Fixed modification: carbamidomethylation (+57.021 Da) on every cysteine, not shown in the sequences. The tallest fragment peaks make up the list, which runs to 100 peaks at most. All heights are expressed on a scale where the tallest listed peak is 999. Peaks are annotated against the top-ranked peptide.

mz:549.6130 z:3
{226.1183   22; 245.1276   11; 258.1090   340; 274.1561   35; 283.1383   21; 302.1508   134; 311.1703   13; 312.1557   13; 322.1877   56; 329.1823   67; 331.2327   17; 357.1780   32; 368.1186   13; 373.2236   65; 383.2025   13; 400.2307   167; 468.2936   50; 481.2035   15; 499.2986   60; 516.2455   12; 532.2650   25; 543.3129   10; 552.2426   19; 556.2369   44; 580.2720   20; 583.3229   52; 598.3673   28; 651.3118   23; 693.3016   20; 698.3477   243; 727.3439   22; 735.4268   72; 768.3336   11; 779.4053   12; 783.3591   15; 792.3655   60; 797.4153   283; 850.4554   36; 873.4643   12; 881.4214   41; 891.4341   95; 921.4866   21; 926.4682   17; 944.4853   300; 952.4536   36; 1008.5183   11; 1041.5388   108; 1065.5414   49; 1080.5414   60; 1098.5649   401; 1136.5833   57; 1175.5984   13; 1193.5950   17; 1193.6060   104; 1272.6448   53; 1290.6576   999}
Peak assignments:
- y3 +PQR, 400.2307
- y4 +V, 499.2986
- y5 +V, 598.3673
- y6 +H, 735.4268
- y7 +D, 850.4554
- y8 +A, 921.4866
- y9 +S, 1008.5183
- y10 +G, 1065.5414
- y11 +A, 1136.5833
- y12 +G, 1193.6060
- y13 +P, 1290.6576
- b3 +GEA, 258.1090
- b4 +V, 357.1780
- y3-NH3, 383.2025
- y12-H2O, 1175.5984
- y13-H2O, 1272.6448
- a4, 329.1823
- PQ internal, 226.1183
- PGAG internal, 283.1383
Assignment: GEAVPGAGSADHVVPQR
Posterior probability: 0.99
Next best: n/a
Precursor error: -0.0 ppm
Matched intensity: 48%
Cleavages seen: 12 of 16
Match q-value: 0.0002
From protein: NADH-quinone oxidoreductase subunit E (nuoE, A0ABY3Z3H9)
Organism: Streptomyces rimosus
Precursor neutral mass: 1645.817 Da
Stretches of unproven order: G1-A3, P15-R17

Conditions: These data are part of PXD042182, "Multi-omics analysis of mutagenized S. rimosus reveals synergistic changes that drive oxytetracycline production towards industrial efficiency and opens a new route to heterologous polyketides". Organism of origin: Streptomyces rimosus subsp. rimosus. Conditions of this sample: material: cells. The proteins underwent trypsin digestion. Spectra from Q Exactive HF. The peak lists were processed by MaxQuant, which moves fragments of known charge to their 1+ m/z.